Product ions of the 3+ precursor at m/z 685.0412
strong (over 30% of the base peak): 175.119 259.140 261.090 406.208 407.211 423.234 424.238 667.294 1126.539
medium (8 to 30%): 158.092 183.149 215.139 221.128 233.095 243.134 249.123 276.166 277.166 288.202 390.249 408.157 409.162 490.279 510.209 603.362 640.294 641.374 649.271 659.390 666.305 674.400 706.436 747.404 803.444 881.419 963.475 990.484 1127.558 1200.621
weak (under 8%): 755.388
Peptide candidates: {"[+26.0157]-LHLPTAPPPLNEGESLVSR": "outside chance, 35%"}
Precursor neutral mass: 2052.102 Da
Ion assignments: y1 175.12; y7 747.40; y9 990.48; y11 1200.62; b2 277.17; b3 390.25; b6 659.39; y1-NH3 158.09; b6-H2O 641.37; PLNEGE internal 640.29

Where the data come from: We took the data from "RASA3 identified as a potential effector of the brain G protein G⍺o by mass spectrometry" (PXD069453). Sample from Mus musculus. Protease for the digest: trypsin. Instrument used: Q Exactive Plus.